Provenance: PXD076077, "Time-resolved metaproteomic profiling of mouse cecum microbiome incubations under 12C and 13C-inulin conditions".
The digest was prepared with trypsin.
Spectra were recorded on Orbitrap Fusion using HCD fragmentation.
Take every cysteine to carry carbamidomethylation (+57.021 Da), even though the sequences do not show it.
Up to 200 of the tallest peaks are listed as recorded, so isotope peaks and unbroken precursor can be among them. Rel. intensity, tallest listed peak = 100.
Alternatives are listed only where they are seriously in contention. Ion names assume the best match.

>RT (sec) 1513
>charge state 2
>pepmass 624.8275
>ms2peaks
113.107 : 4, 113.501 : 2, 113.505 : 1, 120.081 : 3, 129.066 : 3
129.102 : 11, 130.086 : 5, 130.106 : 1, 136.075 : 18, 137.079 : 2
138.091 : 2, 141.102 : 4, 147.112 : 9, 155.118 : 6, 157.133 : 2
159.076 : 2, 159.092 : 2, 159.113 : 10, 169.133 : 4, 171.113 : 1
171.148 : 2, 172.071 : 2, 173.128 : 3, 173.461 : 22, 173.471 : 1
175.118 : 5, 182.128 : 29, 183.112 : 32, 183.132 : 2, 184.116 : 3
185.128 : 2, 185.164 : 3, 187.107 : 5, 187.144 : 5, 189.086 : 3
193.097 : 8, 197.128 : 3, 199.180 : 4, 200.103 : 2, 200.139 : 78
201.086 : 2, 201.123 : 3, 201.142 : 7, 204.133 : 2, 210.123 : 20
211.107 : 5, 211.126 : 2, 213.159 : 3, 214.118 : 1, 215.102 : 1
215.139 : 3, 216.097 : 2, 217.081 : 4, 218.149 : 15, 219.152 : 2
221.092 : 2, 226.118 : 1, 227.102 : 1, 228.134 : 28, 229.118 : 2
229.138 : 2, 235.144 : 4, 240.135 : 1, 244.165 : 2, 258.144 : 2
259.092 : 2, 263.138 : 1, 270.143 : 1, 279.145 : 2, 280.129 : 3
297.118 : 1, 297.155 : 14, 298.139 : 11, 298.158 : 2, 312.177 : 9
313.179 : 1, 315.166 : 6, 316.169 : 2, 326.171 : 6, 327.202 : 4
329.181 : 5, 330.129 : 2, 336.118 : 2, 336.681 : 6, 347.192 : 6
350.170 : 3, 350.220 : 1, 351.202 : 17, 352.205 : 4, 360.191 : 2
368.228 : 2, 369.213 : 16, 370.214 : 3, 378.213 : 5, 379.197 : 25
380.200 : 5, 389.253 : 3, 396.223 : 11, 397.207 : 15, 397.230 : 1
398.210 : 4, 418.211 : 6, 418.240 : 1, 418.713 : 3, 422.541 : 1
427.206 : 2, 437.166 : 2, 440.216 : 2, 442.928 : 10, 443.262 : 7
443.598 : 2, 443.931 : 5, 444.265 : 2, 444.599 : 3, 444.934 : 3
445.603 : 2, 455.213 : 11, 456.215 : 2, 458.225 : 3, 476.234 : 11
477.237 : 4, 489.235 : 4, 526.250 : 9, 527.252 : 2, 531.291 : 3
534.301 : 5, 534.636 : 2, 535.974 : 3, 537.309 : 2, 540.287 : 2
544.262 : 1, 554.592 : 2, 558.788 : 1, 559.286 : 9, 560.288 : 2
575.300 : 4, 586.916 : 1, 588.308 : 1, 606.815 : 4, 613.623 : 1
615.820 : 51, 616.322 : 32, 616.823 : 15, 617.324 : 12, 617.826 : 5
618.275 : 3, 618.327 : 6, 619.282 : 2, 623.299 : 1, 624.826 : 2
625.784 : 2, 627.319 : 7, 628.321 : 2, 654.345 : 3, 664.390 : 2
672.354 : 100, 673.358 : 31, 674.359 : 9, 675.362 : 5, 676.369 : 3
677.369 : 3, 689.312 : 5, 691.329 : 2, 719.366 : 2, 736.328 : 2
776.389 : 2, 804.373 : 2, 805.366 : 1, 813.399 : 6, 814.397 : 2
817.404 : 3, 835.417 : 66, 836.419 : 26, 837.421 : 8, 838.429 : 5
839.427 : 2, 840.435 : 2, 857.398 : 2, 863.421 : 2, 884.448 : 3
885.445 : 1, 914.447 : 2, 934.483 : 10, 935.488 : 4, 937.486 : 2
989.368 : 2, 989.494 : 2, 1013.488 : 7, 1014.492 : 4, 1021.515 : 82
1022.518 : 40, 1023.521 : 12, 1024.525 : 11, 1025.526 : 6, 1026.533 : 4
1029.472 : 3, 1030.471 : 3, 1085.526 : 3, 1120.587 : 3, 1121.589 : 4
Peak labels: 147.112 y1 +K, 218.149 y2 +A, 347.192 y3 +E, 476.234 y4 +E, 575.300 y5 +V, 672.354 y6 +P, 336.681 y6 2+, 835.417 y7 +Y, 418.211 y7 2+, 934.483 y8 +V, 1021.515 y9 +S, 1120.587 y10 +V, 228.134 b2 +QV, 315.166 b3 +S, 129.102 y1-H2O, 130.086 y1-NH3, 201.123 y2-NH3, 329.181 y3-H2O, 458.225 y4-H2O, 654.345 y6-H2O, 817.404 y7-H2O, 210.123 b2-H2O, 211.107 b2-NH3, 297.155 b3-H2O, 298.139 b3-NH3, 396.223 b4-H2O, 397.207 b4-NH3, 559.286 b5-H2O, 884.448 b8-H2O, 1013.488 b9-H2O, 200.139 a2, 615.820 prec-H2O 2+, 624.826 prec 2+, 159.113 internal-VS-CO, 169.133 internal-PV-CO, 187.107 internal-VS, 197.128 internal-PV, 201.086 internal-EA, 229.118 internal-VE, 235.144 internal-VY-CO, 259.092 internal-EE, 263.138 internal-VY, 326.171 internal-PVE, 330.129 internal-EEA, 350.170 internal-SVY, 360.191 internal-VYP, 455.213 internal-PVEE, 489.235 internal-YPVE, 526.250 internal-PVEEA, 136.075 immonium Y, 130.106 y1-H2O iso1, 137.079 immonium Y iso1, 201.142 a2 iso1, 211.126 b2-H2O iso1, 219.152 y2 iso1, 229.138 b2 iso1, 298.158 b3-H2O iso1, 316.169 b3 iso1, 397.230 b4-H2O iso1, 398.210 b4-NH3 iso1, 418.713 y7 2+ iso1, 456.215 internal-PVEE iso1, 477.237 y4 iso1, 527.252 internal-PVEEA iso1, 560.288 b5-H2O iso1, 616.322 prec-H2O 2+ iso1, 616.823 prec-H2O 2+ iso2, 617.324 prec-H2O 2+ iso3, 673.358 y6 iso1, 674.359 y6 iso2, 675.362 y6 iso3, 836.419 y7 iso1, 837.421 y7 iso2, 838.429 y7 iso3, 885.445 b8-H2O iso1, 935.488 y8 iso1, 1014.492 b9-H2O iso1, 1022.518 y9 iso1, 1023.521 y9 iso2, 1024.525 y9 iso3, 1121.589 y10 iso1
Interpretation: QVSVYPVEEAK [0.99]
Elemental formula: C56H89N13O19
Theoretical neutral mass: 1247.6398 Da
Precursor error: +0.5 ppm
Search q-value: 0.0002
Measured neutral mass: 1247.640 Da
Residues the ladder does not order: none